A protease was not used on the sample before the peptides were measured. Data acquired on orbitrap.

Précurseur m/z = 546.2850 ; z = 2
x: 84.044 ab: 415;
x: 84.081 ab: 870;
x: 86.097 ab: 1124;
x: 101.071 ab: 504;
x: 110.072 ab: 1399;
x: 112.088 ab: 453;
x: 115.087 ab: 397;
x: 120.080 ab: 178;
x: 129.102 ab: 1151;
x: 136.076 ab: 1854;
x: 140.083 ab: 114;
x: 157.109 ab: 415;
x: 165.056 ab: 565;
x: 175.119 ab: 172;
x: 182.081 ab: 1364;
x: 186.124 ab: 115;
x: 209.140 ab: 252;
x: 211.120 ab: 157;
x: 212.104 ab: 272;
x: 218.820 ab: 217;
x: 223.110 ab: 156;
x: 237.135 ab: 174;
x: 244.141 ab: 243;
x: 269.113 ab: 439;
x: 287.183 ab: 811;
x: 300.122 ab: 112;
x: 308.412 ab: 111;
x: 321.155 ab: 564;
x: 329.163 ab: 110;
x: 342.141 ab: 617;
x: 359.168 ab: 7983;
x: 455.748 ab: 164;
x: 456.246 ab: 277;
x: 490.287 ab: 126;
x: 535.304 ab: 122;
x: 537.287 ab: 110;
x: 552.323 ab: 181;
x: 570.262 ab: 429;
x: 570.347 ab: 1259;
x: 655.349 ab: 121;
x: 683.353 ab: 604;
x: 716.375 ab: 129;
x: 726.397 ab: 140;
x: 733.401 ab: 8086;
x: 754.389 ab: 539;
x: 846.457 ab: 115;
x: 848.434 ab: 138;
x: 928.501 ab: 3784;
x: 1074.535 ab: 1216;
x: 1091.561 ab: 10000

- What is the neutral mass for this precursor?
  From (m/z − 1.00728) × 2 we get 1090.555 Da.

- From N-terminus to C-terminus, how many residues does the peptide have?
  It contains 9 residues.

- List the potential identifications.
  RSDPNLARY
Certainty: 0.99

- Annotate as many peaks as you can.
  L/I immonium (86.097), R-NH3 immonium (112.088), Y immonium (136.076), y(1) (182.081), internal PN (212.104), b(2) (244.141), internal SDP (300.122), y(2)-NH3 (321.155), b(3)-NH3 (342.141), b(3) (359.168), b(8) 2+ (455.748), precursor-H2O 2+ (537.287), internal PNLAR (552.323), b(5) (570.262), b(6) (683.353), y(6)-NH3 (716.375), y(6) (733.401), b(7) (754.389), y(7) (848.434), precursor (1091.561)

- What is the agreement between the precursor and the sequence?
  By calculation the m/z is 546.2833, which means an error of +3.2 ppm.

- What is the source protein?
  Regulating synaptic membrane exocytosis protein 1 (RIMS1, Q86UR5), residues 356 to 364 (other genes whose proteins hold it: 1).

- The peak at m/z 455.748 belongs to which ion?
  It is b(8) 2+ at m/z 455.748: the first 8 residues (RSDPNLAR), charge 2+.

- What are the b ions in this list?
  b2, b3, b5, b6, b7 and b8.